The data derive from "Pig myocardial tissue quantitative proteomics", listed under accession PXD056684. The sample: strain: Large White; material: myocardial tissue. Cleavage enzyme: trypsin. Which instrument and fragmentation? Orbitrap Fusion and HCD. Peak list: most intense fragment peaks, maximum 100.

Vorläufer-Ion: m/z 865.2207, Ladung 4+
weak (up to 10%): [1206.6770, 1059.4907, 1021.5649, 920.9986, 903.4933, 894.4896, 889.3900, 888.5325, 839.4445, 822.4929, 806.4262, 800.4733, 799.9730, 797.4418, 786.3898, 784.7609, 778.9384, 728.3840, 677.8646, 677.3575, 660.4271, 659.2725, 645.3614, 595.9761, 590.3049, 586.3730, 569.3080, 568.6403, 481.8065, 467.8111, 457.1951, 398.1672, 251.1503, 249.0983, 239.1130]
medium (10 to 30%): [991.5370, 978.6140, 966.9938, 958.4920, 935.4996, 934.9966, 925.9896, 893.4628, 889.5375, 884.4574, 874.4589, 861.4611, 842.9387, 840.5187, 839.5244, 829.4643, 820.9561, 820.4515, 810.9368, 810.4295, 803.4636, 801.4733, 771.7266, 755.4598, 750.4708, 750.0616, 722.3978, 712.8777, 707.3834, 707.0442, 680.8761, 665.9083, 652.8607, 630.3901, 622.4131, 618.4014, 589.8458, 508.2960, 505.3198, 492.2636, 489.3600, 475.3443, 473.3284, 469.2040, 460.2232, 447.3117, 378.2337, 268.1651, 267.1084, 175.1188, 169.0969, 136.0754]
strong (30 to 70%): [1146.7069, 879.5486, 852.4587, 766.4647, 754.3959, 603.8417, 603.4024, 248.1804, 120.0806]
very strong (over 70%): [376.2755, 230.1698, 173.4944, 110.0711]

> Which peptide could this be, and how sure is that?
[+229.1629]-FDK[+229.1629]IEDM[+15.9949]AM[+15.9949]LTFLHEPAVLYNLK[+229.1629]
ID confidence: almost certain

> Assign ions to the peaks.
{"y1": 376.2755, "y2": 489.3600, "y3": 603.4024, "y4": 766.4647, "y5": 879.5486, "y6": 978.6140, "y8": 1146.7069, "b2": 492.2636, "b4++": 481.8065, "b6": 1206.6770, "b6++": 603.8417, "b7++": 677.3575, "b8++": 712.8777, "b9++": 786.3898, "b10++": 842.9387, "b11++": 893.4628, "b12++": 966.9938, "b14+++": 728.3840, "y3-NH3": 586.3730, "b11-H2O++": 884.4574, "PAV internal": 268.1651, "imm. H": 110.0711, "imm. F": 120.0806, "imm. Y": 136.0754, "intact tag": 230.1698, "b7++ isotope": 677.8646}

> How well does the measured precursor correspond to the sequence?
Since the calculated m/z is 865.2234, the error works out to -3.1 ppm.

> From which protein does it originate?
Myosin-7 (MYH7, P79293), residues 84 to 106 (not unique: other genes encoding it, 16).

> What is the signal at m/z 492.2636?
m/z 492.2636 is identified as b2, representing the first 2 residues (FD), charge 1+.